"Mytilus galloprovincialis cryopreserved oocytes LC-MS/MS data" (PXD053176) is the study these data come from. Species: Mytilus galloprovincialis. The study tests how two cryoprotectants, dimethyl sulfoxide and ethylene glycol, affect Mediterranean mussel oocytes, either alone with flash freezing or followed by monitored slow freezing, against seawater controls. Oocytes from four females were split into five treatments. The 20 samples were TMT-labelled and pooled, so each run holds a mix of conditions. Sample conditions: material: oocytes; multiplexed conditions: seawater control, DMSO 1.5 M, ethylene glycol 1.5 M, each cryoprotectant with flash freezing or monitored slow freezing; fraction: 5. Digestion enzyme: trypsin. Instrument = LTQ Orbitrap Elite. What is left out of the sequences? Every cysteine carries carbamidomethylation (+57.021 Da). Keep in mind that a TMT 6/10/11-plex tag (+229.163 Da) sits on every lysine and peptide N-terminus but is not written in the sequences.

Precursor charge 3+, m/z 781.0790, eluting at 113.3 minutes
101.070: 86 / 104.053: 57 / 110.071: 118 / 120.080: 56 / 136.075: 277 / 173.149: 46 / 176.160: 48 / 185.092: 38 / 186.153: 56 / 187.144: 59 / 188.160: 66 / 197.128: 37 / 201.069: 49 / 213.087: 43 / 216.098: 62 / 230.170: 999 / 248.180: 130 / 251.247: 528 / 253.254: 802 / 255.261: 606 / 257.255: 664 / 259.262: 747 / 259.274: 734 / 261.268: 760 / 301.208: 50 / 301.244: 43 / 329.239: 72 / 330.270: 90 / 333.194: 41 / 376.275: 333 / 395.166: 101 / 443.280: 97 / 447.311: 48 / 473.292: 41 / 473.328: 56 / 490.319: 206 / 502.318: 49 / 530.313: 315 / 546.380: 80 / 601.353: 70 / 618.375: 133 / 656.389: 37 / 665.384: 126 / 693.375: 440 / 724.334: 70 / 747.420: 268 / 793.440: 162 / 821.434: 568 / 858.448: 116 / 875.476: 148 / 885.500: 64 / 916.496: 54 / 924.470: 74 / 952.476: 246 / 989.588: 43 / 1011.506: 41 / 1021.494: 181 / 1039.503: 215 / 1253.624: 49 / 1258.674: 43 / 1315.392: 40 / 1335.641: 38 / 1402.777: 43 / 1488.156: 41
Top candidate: VNSYQMSVNTLQEQNK
How sure: 99%
PTMs: only the fixed ones
Theoretical neutral mass: 2340.2149 Da
Cleavages seen: 12 of 15
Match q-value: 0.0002
Protein match: Golgi integral membrane protein 4 (MGAL_10B053528, A0A8B6G398)
Stretches of unproven order: V8-L11
Fragment matches: 101.070: imm. Q, 104.053: imm. M, 136.075: imm. Y, 230.170: tag ion, 301.244: a1+, 329.239: b1+, 376.275: y1+, 443.280: b2+, 473.292: y2-NH3+, 490.319: y2+, 502.318: a3+, 530.313: b3+, 601.353: y3-NH3+, 618.375: y3+, 665.384: a4+, 693.375: b4+, 747.420: y4+, 793.440: a5+, 821.434: b5+, 858.448: y5-NH3+, 875.476: y5+, 952.476: b6+, 1011.506: a7+, 1021.494: b7-H2O+, 1039.503: b7+